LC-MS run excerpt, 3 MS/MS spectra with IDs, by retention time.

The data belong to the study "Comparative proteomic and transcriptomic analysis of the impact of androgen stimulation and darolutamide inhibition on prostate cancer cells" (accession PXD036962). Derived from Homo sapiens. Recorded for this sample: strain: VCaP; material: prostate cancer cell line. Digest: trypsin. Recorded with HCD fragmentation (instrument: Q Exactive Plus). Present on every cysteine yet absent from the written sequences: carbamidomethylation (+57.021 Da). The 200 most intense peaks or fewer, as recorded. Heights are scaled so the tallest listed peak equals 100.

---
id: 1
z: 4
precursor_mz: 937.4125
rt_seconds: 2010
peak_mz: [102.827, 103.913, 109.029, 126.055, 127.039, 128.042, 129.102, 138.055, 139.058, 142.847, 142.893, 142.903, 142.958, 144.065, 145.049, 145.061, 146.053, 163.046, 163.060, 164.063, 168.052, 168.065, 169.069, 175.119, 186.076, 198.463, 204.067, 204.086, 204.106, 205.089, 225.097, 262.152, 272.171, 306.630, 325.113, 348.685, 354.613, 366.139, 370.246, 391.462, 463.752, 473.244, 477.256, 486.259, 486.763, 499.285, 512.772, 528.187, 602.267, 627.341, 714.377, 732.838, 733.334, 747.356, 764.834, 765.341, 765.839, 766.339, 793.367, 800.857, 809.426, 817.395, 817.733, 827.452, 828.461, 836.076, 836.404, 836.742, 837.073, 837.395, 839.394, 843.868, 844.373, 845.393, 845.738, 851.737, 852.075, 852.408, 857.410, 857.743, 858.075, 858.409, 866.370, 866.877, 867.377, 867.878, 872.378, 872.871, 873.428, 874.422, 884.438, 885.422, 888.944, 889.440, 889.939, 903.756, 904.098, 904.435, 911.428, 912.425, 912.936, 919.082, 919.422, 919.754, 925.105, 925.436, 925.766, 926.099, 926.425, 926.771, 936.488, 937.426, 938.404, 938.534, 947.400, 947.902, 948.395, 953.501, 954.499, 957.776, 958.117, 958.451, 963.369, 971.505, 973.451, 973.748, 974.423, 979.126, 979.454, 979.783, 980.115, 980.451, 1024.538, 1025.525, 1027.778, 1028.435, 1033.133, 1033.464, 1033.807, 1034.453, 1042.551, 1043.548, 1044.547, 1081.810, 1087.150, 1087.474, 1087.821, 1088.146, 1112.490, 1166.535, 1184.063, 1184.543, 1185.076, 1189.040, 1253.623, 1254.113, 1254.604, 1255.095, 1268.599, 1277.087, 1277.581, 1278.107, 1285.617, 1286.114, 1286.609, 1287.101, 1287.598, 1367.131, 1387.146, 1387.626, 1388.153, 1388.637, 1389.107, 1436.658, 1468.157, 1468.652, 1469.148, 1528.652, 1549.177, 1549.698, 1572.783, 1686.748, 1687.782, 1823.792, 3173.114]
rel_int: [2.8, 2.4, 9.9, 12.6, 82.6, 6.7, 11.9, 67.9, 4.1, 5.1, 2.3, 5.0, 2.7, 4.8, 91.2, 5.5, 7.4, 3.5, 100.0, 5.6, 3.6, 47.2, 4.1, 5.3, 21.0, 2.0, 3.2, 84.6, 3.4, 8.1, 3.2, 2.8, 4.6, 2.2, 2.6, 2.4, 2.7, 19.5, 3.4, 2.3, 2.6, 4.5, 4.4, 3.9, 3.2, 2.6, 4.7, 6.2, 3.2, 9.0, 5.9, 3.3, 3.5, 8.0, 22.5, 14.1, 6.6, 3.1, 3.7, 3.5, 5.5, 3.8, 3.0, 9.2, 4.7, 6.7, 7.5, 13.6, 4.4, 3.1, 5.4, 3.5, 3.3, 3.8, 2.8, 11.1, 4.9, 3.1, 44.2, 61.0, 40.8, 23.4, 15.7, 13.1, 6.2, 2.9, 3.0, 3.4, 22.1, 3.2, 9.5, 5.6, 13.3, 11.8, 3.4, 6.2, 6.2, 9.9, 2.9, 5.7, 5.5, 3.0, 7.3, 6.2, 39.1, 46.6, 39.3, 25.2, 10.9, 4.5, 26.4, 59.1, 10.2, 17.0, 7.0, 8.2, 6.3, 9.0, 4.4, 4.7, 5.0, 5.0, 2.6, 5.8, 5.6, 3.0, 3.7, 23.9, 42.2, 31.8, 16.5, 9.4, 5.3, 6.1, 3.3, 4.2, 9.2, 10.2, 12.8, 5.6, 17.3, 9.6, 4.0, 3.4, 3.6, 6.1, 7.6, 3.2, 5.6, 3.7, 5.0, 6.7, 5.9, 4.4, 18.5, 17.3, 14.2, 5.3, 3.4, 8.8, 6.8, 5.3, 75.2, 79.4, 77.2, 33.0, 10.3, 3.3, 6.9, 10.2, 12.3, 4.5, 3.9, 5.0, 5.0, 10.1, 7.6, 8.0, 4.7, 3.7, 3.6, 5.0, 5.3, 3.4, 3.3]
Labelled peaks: 175.119 (y1 +R), 370.246 (b3 +KIQ), 627.341 (b5 +QE), 714.377 (b6 +S), 827.452 (b7 +L), 971.505 (b9 +GS), 486.259 (b9 2+), 1042.551 (b10 +A), 912.425 (b17 2+), 733.334 (y14-H2O 2+), 953.501 (b9-H2O), 477.256 (b9-H2O 2+), 1024.538 (b10-H2O), 1025.525 (b10-NH3), 512.772 (b10-H2O 2+), 138.055 (ox HexNAc fragment), 144.065 (ox HexNAc fragment), 168.065 (ox HexNAc-2H2O), 186.076 (ox HexNAc-H2O), 204.086 (ox HexNAc), 366.139 (ox HexHexNAc), 528.187 (ox Hex2HexNAc), 857.410 (Y1 3+), 925.105 (Y2 3+), 979.126 (Y3 3+), 1033.133 (Y4 3+), 1087.150 (Y5 3+), 1184.063 (Y0 2+), 1285.617 (Y1 2+), 1387.146 (Y2 2+), 1468.157 (Y3 2+), 1549.177 (Y4 2+), 145.061 (internal-GS), 139.058 (ox HexNAc fragment 13C), 169.069 (ox HexNAc-2H2O 13C), 205.089 (ox HexNAc 13C), 486.763 (b9 2+ 13C), 828.461 (b7 13C), 857.743 (Y1 3+ 13C), 858.075 (Y1 3+ 13C2), 858.409 (Y1 3+ 13C3), 925.436 (Y2 3+ 13C), 925.766 (Y2 3+ 13C2), 926.099 (Y2 3+ 13C3), 954.499 (b9-H2O 13C), 979.454 (Y3 3+ 13C), 979.783 (Y3 3+ 13C2), 980.115 (Y3 3+ 13C3), 1033.464 (Y4 3+ 13C), 1033.807 (Y4 3+ 13C2), 1043.548 (b10 13C), 1044.547 (b10 13C2), 1286.114 (Y1 2+ 13C), 1286.609 (Y1 2+ 13C2), 1287.101 (Y1 2+ 13C3), 1468.652 (Y3 2+ 13C), 1469.148 (Y3 2+ 13C2)
Putative peptide: KIQQESLGSAPLM(ox)GDDHPN(HexNAc2Hex6)ASR via the M+1 peak, strong
Modified residues: oxidation on M13 and an N-glycan of composition HexNAc2Hex6 on N19; Formula: C149H245N33O76S; Calculated mass: 3744.6042 Da; From protein: Transport and Golgi organization protein 1 homolog (MIA3, Q5JRA6); Observed mass: 3745.621 Da (M+1 peak); Stretches of unproven order: K1-Q3, Q4-E5, G8-S9, P11-H17, P18-S21

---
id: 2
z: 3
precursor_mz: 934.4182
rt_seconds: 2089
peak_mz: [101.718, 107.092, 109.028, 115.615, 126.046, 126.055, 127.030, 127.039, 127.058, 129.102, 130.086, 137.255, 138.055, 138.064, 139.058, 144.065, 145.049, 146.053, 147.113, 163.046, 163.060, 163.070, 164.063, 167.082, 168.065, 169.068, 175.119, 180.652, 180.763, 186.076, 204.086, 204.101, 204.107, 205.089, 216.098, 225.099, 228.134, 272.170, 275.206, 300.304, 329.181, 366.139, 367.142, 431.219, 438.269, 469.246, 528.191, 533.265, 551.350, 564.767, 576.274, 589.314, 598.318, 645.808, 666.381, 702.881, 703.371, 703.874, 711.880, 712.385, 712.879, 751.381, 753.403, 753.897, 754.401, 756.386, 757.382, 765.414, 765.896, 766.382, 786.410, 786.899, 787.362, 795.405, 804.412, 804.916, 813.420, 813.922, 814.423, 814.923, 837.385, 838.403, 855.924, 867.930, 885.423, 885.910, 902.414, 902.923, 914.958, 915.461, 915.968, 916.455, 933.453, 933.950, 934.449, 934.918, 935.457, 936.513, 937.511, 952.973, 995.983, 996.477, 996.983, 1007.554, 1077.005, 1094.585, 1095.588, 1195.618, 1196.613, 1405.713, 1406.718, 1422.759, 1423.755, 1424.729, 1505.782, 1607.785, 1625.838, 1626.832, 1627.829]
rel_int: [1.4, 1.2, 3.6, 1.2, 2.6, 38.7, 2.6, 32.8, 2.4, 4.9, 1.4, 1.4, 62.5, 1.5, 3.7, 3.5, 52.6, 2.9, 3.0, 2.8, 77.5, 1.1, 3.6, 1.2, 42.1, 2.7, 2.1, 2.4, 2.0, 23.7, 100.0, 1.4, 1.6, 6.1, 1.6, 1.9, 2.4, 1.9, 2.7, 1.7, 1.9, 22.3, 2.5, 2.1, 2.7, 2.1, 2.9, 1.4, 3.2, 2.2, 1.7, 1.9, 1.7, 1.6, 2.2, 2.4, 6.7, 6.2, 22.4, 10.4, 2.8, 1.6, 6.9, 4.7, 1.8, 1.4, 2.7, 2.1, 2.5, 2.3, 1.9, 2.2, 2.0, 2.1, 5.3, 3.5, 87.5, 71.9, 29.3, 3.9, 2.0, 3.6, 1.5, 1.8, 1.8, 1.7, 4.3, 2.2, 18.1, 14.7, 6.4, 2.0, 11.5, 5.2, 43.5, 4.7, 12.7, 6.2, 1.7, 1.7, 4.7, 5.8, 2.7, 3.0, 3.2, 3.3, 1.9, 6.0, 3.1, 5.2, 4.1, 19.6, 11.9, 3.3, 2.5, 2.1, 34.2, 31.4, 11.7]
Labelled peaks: 147.113 (y1 +K), 275.206 (y2 +K), 438.269 (y3 +Y), 551.350 (y4 +I), 666.381 (y5 +D), 936.513 (y8 +GNV), 1007.554 (y9 +A), 1094.585 (y10 +S), 1195.618 (y11 +T), 598.318 (y11 2+), 228.134 (b2 +LN), 329.181 (b3 +T), 757.382 (b8), 129.102 (y1-H2O), 130.086 (y1-NH3), 589.314 (y11-H2O 2+), 138.055 (ox HexNAc fragment), 144.065 (ox HexNAc fragment), 168.065 (ox HexNAc-2H2O), 186.076 (ox HexNAc-H2O), 204.086 (ox HexNAc), 366.139 (ox HexHexNAc), 528.191 (ox Hex2HexNAc), 711.880 (Y0 2+), 813.420 (Y1 2+), 914.958 (Y2 2+), 995.983 (Y3 2+), 1077.005 (Y4 2+), 1422.759 (Y0), 1625.838 (Y1), 216.098 (internal-NT), 139.058 (ox HexNAc fragment 13C), 169.068 (ox HexNAc-2H2O 13C), 205.089 (ox HexNAc 13C), 367.142 (ox HexHexNAc 13C), 712.385 (Y0 2+ 13C), 813.922 (Y1 2+ 13C), 814.423 (Y1 2+ 13C2), 814.923 (Y1 2+ 13C3), 915.461 (Y2 2+ 13C), 915.968 (Y2 2+ 13C2), 937.511 (y8 13C), 996.477 (Y3 2+ 13C), 996.983 (Y3 2+ 13C2), 1095.588 (y10 13C), 1196.613 (y11 13C), 1423.755 (Y0 13C), 1626.832 (Y1 13C), 1627.829 (Y1 13C2)
Putative peptide: LN(HexNAc2Hex6)TSAGNVDIYKK, strong
Modified residues: an N-glycan of composition HexNAc2Hex6 on N2; Formula: C114H189N19O61; Calculated mass: 2800.2271 Da; From protein: Transmembrane protease serine 2 (TMPRSS2, O15393); Observed mass: 2800.233 Da; Stretches of unproven order: L1-N2, G6-V8

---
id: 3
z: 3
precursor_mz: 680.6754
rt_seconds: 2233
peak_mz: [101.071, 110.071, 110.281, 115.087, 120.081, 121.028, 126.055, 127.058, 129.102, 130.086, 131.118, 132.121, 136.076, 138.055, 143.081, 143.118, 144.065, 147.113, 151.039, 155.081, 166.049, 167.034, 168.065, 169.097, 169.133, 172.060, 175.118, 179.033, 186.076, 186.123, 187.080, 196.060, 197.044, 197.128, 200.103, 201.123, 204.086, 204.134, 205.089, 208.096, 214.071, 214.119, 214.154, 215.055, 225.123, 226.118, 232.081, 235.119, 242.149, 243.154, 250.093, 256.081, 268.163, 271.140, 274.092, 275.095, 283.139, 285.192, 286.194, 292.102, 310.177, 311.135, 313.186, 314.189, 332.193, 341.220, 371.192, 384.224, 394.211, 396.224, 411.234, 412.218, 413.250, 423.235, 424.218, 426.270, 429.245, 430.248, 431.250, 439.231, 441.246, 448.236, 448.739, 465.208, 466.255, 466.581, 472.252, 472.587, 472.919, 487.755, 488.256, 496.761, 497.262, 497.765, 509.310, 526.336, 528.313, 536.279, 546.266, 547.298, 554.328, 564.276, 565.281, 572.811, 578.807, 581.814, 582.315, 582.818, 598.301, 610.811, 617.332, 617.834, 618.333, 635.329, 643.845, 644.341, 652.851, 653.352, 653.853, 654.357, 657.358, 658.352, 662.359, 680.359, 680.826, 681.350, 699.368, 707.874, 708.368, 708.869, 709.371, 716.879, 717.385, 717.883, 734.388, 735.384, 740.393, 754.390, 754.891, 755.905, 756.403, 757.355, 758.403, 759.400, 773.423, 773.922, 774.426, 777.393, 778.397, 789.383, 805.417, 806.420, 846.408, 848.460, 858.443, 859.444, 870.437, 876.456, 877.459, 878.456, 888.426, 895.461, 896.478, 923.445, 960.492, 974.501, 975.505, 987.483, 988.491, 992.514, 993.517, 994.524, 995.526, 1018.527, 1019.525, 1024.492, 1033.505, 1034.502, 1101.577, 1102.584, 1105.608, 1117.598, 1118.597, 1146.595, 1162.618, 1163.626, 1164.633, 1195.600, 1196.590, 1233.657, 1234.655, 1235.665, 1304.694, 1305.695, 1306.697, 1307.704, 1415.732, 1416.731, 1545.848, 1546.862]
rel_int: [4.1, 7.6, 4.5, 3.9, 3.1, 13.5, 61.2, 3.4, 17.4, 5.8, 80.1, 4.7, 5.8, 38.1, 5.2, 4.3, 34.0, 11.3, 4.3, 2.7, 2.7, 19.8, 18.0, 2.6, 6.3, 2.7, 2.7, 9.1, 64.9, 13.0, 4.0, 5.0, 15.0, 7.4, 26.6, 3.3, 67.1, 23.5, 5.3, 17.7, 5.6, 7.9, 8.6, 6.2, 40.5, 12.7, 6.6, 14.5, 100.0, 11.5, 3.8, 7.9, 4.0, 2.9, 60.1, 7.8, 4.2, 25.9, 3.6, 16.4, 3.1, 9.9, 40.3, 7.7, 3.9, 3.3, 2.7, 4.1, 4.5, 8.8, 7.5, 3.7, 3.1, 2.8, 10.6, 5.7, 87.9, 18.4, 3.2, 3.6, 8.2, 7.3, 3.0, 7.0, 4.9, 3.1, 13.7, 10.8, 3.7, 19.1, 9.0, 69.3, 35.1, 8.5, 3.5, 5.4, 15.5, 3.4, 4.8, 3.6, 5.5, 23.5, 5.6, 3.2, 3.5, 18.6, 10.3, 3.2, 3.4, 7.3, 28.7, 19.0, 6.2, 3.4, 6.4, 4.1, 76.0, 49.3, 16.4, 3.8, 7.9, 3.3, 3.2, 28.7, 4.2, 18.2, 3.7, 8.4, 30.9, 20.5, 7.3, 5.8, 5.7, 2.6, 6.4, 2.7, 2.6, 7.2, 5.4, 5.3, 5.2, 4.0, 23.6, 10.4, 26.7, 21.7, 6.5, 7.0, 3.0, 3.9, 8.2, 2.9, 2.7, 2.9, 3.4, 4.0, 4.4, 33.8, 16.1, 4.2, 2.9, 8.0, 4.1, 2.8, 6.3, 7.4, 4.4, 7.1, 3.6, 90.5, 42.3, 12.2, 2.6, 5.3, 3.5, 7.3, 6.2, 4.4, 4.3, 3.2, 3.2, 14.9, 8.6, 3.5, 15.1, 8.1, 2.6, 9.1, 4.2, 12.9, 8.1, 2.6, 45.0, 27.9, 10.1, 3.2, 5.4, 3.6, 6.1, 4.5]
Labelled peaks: 147.113 (y1 +K), 204.134 (y2 +G), 429.245 (y4 +PQ), 528.313 (y5 +V), 657.358 (y6 +E), 758.403 (y7 +T), 895.461 (y8 +H), 448.236 (y8 2+), 992.514 (y9 +P), 496.761 (y9 2+), 1162.618 (y11 +GL), 581.814 (y11 2+), 1233.657 (y12 +A), 617.332 (y12 2+), 1304.694 (y13 +A), 652.851 (y13 2+), 716.879 (y14 2+ +Q), 242.149 (b2 +LQ), 313.186 (b3 +A), 384.224 (b4 +A), 441.246 (b5 +G), 554.328 (b6 +L), 1018.527 (b10), 1117.598 (b11 +V), 129.102 (y1-H2O), 130.086 (y1-NH3), 186.123 (y2-H2O), 411.234 (y4-H2O), 974.501 (y9-H2O), 487.755 (y9-H2O 2+), 643.845 (y13-H2O 2+), 1415.732 (y14-NH3), 707.874 (y14-H2O 2+), 708.368 (y14-NH3 2+), 225.123 (b2-NH3), 424.218 (b5-NH3), 214.154 (a2), 285.192 (a3), 413.250 (a5), 526.336 (a6), 138.055 (ox HexNAc fragment), 144.065 (ox HexNAc fragment), 168.065 (ox HexNAc-2H2O), 186.076 (ox HexNAc-H2O), 204.086 (ox HexNAc), 274.092 (ox NeuAc-H2O), 292.102 (ox NeuAc), 773.423 (Y0 2+), 1545.848 (Y0), 115.087 (internal-AA-CO), 143.081 (internal-AA), 169.133 (internal-VP-CO), 197.128 (internal-VP), 200.103 (internal-QA), 226.118 (internal-PQ), 235.119 (internal-PH), 268.163 (internal-GLP), 271.140 (internal-QAA), 283.139 (internal-PQG), 465.208 (internal-PHTE), 564.276 (internal-PHTEV), 101.071 (Q immonium), 110.071 (H immonium), 187.080 (ox HexNAc-H2O 13C), 205.089 (ox HexNAc 13C), 243.154 (b2 13C), 275.095 (ox NeuAc-H2O 13C), 286.194 (a3 13C), 314.189 (b3 13C), 430.248 (y4 13C), 431.250 (y4 13C2), 448.739 (y8 2+ 13C), 488.256 (y9-H2O 2+ 13C), 497.262 (y9 2+ 13C), 497.765 (y9 2+ 13C2), 565.281 (internal-PHTEV 13C), 582.315 (y11 2+ 13C), 582.818 (y11 2+ 13C2), 617.834 (y12 2+ 13C), 618.333 (y12 2+ 13C2), 644.341 (y13-H2O 2+ 13C), 653.352 (y13 2+ 13C), 653.853 (y13 2+ 13C2), 654.357 (y13 2+ 13C3), 708.869 (y14-NH3 2+ 13C), 709.371 (y14-NH3 2+ 13C2), 717.385 (y14 2+ 13C), 717.883 (y14 2+ 13C2), 759.400 (y7 13C), 773.922 (Y0 2+ 13C), 774.426 (Y0 2+ 13C2), 975.505 (y9-H2O 13C), 993.517 (y9 13C), 994.524 (y9 13C2), 995.526 (y9 13C3), 1019.525 (b10 13C), 1118.597 (b11 13C), 1163.626 (y11 13C), 1164.633 (y11 13C2), 1234.655 (y12 13C), 1235.665 (y12 13C2), 1305.695 (y13 13C), 1306.697 (y13 13C2), 1307.704 (y13 13C3), 1416.731 (y14-NH3 13C), 1546.862 (Y0 13C)
Putative peptide: LQAAGLPHT(O-HexNAc1NeuAc1)EVPQGK, strong
Modified residues: O-linked sugar of composition HexNAc1NeuAc1 on T9; Formula: C87H142N22O34; Calculated mass: 2039.0059 Da; From protein: Golgi membrane protein 1 (GOLM1, Q8NBJ4); Observed mass: 2039.004 Da; Stretches of unproven order: P12-Q13